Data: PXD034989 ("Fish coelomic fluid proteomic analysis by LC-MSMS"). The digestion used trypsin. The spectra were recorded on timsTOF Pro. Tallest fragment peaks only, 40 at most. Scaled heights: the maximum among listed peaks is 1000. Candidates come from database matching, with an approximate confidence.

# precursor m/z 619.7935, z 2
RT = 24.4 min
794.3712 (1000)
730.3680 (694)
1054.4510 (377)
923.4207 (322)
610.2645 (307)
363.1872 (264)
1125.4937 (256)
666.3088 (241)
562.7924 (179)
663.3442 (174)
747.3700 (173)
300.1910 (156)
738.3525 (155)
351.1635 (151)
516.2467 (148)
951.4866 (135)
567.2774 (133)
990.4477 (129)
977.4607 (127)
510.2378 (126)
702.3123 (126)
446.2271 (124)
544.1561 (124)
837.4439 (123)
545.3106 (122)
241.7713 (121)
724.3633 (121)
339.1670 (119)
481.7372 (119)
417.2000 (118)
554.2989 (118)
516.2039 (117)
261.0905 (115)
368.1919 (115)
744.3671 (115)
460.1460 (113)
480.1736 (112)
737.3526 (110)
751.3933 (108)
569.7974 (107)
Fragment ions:
mz,ion
363.1872,y3
666.3088,y6
737.3526,y7
794.3712,y8
923.4207,y9
1054.4510,y10
1125.4937,y11
446.2271,y4-CH4SO
730.3680,y8-CH4SO
Putative IDs: {"LAMEGAGVM(ox)SEK": "99%"}
Mods: oxidation on M9; Monoisotopic mass: 1237.5683 Da; Precursor mass error: +3.4 ppm; Bonds covered: 7 of 11; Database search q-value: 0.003